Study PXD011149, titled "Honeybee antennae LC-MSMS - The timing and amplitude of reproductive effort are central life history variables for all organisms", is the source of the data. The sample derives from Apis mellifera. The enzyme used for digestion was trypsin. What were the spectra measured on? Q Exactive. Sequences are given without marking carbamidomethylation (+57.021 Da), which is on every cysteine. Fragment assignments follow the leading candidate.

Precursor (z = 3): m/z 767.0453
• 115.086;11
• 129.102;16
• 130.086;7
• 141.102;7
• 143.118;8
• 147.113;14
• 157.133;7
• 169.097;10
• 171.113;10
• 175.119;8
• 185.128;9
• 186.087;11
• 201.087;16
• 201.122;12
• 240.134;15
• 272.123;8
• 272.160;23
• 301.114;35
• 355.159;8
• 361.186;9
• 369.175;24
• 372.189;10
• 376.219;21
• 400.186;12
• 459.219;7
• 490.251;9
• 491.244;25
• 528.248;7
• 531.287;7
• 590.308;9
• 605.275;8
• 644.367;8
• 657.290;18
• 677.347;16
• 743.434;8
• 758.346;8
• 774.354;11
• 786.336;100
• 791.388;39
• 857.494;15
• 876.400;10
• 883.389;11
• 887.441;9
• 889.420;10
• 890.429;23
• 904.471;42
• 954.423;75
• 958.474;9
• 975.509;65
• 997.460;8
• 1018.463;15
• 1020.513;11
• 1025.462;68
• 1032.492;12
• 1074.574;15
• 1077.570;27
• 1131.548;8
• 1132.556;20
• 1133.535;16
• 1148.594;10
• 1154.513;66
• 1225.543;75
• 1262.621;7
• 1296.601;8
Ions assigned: 786.336 is b6, 954.423 is b8, 1225.543 is b11, 1025.462 is b9, 1154.513 is b10, 975.509 is y9, 904.471 is y8, 791.388 is y7, 491.244 is y4, 369.175 is int. EPAA, 376.219 is y3, 657.290 is b5, 201.087 is int. AE, 677.347 is y6, 129.102 is y1-18, 1074.574 is y10, 240.134 is int. PAA, 147.113 is y1, 774.354 is y7-17, 883.389 is b7, 169.097 is int. PA, 171.113 is int. AV, 958.474 is y9-17, 185.128 is int. AL, 887.441 is y8-17, 590.308 is y5, 272.123 is int. AAE, 143.118 is int. AV-28, 758.346 is a6, 157.133 is int. AL-28, 528.248 is b4, 141.102 is int. PA-28, 130.086 is y1-17
Proposed peptides:
1) RNEQEEPAAEAVALNSVDTQK (near certain)
Elemental formula: C94H155N29O38
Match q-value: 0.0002
Species: Apis mellifera
Measured neutral mass: 2298.114 Da
Order taken from the database: R1-Q4, T19-Q20
Probably mixed in: ANDVIEGNIDVEDK (2+, m/z 765.87): 186.087 is b2, 301.114 is b3, 490.251 is y4, 605.275 is y5, 889.420 is y8, 1018.463 is y9, 1131.548 is y10